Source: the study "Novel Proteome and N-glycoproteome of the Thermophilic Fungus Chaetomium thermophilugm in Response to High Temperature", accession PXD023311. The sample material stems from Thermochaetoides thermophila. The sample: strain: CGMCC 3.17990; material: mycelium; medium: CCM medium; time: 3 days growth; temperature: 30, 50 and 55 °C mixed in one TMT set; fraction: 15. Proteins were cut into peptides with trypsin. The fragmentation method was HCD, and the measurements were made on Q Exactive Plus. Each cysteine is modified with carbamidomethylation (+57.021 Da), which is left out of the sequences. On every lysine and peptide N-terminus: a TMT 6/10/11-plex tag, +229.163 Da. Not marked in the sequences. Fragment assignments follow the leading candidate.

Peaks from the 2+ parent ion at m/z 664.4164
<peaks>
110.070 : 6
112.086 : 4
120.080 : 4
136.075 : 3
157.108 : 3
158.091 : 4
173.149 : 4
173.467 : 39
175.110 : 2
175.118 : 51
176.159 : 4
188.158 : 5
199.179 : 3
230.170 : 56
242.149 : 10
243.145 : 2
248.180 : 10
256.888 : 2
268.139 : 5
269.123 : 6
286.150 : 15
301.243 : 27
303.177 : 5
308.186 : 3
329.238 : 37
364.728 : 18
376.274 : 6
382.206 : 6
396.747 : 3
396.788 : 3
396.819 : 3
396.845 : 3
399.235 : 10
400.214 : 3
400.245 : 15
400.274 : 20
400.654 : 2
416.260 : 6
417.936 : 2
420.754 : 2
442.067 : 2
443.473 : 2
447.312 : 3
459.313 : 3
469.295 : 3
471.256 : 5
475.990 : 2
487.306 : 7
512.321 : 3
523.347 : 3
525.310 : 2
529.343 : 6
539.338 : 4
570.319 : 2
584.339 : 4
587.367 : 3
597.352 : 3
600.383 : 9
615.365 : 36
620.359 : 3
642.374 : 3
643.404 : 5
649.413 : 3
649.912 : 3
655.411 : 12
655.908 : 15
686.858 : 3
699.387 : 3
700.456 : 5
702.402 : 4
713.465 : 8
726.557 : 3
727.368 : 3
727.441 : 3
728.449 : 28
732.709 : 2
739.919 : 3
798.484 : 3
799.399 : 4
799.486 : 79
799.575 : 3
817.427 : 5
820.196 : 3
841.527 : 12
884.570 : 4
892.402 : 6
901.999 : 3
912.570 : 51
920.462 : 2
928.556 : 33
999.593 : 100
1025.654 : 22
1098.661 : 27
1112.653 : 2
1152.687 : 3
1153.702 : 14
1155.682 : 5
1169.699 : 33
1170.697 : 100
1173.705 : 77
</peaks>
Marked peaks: [(175.12, "y1"), (303.18, "y2"), (416.26, "y3"), (529.34, "y4"), (600.38, "y5"), (713.47, "y6"), (841.53, "y7"), (928.56, "y8"), (999.59, "y9"), (329.24, "b1"), (400.27, "b2"), (487.31, "b3"), (615.37, "b4"), (728.45, "b5"), (799.49, "b6"), (912.57, "b7"), (1025.65, "b8"), (1153.70, "b9"), (157.11, "y1-H2O"), (158.09, "y1-NH3"), (286.15, "y2-NH3"), (399.24, "y3-NH3"), (512.32, "y4-NH3"), (469.30, "b3-H2O"), (597.35, "b4-H2O"), (301.24, "a1"), (459.31, "a3"), (587.37, "a4"), (700.46, "a5"), (884.57, "a7"), (655.41, "precursor-H2O++"), (655.91, "precursor-NH3++"), (242.15, "QL internal"), (112.09, "imm(R-NH3)"), (230.17, "intact tag")]
Interpretation: VASQLAILQR, 99%
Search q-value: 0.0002 | From protein: Aspartate aminotransferase (CTHT_0031520, G0S4M3) | Residues: 322-331 | Observed mass: 1326.818 Da